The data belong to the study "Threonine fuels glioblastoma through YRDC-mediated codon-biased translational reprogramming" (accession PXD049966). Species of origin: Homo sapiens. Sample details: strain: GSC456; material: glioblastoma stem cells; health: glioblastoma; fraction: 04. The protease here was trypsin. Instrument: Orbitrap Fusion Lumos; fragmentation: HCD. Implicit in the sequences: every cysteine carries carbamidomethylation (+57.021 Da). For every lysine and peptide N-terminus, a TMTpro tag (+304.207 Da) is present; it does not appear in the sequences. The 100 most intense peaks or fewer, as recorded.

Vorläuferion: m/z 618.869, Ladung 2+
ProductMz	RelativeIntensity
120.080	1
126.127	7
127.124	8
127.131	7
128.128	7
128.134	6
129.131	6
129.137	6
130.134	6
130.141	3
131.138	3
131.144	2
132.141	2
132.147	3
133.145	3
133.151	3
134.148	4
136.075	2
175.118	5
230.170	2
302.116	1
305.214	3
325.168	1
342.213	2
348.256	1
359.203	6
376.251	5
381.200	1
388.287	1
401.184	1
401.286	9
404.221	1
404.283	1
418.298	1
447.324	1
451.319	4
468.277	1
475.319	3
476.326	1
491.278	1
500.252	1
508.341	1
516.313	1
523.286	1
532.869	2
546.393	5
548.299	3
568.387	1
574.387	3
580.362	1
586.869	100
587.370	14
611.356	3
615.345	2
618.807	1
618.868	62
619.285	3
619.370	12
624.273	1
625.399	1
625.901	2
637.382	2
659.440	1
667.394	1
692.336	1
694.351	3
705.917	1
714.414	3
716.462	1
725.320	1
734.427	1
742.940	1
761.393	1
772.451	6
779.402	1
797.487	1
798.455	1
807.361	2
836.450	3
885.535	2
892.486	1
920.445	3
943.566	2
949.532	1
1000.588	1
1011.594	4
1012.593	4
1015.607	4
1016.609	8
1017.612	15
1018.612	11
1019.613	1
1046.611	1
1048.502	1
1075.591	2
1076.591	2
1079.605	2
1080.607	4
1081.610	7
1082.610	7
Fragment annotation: 175.118 is y1+ +R | 401.286 is y3+ +LL | 516.313 is y4+ +D | 376.251 is b1+ +A | 475.319 is b2+ +V | 574.387 is b3+ +V | 836.450 is b5+ +M[Oxidation]D | 949.532 is b6+ +L | 797.487 is y7-CH4SO+ | 772.451 is b5-CH4SO+ | 885.535 is b6-CH4SO+ | 348.256 is a1+ | 447.324 is a2+ | 546.393 is a3+ | 586.869 is precursor-CH4SO++ | 618.868 is precursor++ | 305.214 is intact tag | 126.127 is tag reporter | 127.124 is tag reporter | 127.131 is tag reporter | 128.128 is tag reporter | 128.134 is tag reporter | 129.131 is tag reporter | 129.137 is tag reporter | 130.134 is tag reporter | 130.141 is tag reporter | 131.138 is tag reporter | 131.144 is tag reporter | 132.141 is tag reporter | 132.147 is tag reporter | 133.145 is tag reporter | 133.151 is tag reporter | 134.148 is tag reporter | 476.326 is b2+ iso1 | 587.370 is precursor-CH4SO++ iso1 | 619.370 is precursor++ iso1
Peptide matches:
1) AVVM[Oxidation]DLLR, 90%
Chemical formula: C48[13C]7H98N12[15N]2O15S
Calculated mass: 1235.7232 Da
Intensity explained: 68%
Cleavages seen: 7 of 7
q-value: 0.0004
From protein: Acetyl-CoA carboxylase 1 (ACACA, Q13085)
Residues: 985-992
Organism: Homo sapiens
Observed mass: 1235.723 Da